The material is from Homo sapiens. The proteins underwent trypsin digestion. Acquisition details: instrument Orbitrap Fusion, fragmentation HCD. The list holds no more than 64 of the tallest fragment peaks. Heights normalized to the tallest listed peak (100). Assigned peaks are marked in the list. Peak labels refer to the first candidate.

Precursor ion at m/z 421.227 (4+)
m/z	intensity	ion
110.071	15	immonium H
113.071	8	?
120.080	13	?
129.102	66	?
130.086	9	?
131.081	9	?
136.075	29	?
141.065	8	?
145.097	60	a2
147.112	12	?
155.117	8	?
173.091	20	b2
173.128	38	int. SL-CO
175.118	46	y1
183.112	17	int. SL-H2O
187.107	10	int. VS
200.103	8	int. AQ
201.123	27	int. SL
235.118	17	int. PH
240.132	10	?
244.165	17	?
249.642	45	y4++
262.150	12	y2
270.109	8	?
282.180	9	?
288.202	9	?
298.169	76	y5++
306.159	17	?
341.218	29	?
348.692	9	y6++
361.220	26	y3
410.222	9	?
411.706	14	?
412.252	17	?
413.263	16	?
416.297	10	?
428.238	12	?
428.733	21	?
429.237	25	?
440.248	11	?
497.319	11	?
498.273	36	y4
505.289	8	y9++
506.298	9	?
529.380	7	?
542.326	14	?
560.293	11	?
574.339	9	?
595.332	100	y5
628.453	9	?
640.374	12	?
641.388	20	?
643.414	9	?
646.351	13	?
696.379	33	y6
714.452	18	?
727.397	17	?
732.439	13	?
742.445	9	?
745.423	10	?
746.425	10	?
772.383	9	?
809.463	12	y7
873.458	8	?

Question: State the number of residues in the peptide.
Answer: Residues: 15.

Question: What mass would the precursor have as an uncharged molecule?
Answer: It comes to 1680.879 Da, via (m/z − 1.00728) × 4.

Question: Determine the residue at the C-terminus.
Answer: R, that is, arginine.

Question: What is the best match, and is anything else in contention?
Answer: TAQEKDSLITPHVSR, probability 99%

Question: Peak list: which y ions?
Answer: y1, y2, y3, y4, y5, y6, y7 and y9.